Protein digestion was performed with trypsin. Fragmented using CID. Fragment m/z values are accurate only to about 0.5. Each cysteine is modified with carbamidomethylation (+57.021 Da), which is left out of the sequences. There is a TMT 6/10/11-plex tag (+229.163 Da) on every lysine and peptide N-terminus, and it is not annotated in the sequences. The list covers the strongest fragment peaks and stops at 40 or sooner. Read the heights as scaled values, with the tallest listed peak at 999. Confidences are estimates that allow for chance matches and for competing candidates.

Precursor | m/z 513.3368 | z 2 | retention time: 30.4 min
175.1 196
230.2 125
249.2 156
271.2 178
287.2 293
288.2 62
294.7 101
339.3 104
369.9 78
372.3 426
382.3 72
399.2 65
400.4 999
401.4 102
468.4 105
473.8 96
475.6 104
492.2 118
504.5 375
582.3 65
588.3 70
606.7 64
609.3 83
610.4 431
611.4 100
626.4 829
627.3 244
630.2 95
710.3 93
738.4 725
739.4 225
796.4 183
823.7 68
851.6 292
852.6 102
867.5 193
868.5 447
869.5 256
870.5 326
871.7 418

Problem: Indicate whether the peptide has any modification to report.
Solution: Modifications to report: none.

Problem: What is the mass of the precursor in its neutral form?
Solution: The calculation (m/z − 1.00728) × 2 returns 1024.659 Da.

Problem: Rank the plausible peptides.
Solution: GIPLQLR [strong]

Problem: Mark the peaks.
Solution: 175.1: y1 | 271.2: y2-NH3 | 287.2: b1 | 288.2: y2 | 372.3: a2 | 382.3: b2-H2O | 399.2: y3-NH3 | 400.4: b2 | 401.4: b2 iso1 | 504.5: p-H2O++ | 610.4: b4 | 611.4: b4 iso1 | 626.4: y5 | 627.3: y5 iso1 | 738.4: b5 | 851.6: b6 | 852.6: b6 iso1

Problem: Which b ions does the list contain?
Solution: b1, b2, b4, b5 and b6.

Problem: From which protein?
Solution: USP6 N-terminal-like protein (USP6NL, Q92738), residues 100 to 106.